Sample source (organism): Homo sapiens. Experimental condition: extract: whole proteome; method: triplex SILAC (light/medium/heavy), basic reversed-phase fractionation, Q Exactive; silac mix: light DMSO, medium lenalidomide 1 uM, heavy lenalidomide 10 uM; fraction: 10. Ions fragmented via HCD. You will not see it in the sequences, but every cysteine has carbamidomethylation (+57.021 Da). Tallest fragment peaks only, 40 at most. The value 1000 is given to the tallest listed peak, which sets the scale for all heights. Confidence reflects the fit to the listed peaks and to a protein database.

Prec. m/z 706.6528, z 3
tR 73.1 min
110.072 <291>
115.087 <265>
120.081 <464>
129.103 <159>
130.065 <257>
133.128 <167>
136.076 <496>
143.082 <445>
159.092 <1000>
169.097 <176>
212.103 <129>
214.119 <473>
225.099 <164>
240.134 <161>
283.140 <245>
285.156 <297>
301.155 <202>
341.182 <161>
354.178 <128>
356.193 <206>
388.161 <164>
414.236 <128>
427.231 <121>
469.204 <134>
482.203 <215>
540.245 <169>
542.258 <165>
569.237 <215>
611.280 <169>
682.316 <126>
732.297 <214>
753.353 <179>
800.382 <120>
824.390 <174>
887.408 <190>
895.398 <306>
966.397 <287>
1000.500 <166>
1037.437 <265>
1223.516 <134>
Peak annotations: y3 +HYY 482.20 | y4 +S 569.24 | y5 +Y 732.30 | y7 +AY 966.40 | y8 +A 1037.44 | y9 +W 1223.52 | b2 +AA 143.08 | b3 +A 214.12 | b4 +A 285.16 | b5 +A 356.19 | b6 +A 427.23 | b7 +D 542.26 | b9 +PN 753.35 | b10 +A 824.39 | b18²⁺ 887.41 | a2 115.09 | internal-PN 212.10 | internal-SH 225.10 | internal-PNA 283.14 | internal-PNAA 354.18 | internal-YSH 388.16 | immonium H 110.07 | immonium Y 136.08 | immonium W 159.09
Candidates, best first:
  AAAAAADPNAAWAAYYSHYY [high]
Molecular formula: C99H128N24O29
Calculated mass: 2116.9279 Da
Explained intensity: 68%
From protein: Far upstream element-binding protein 2 (KHSRP, Q92945)
Neutral mass: 2116.937 Da
Residues whose order the peaks leave open: P8-N9, A14-Y15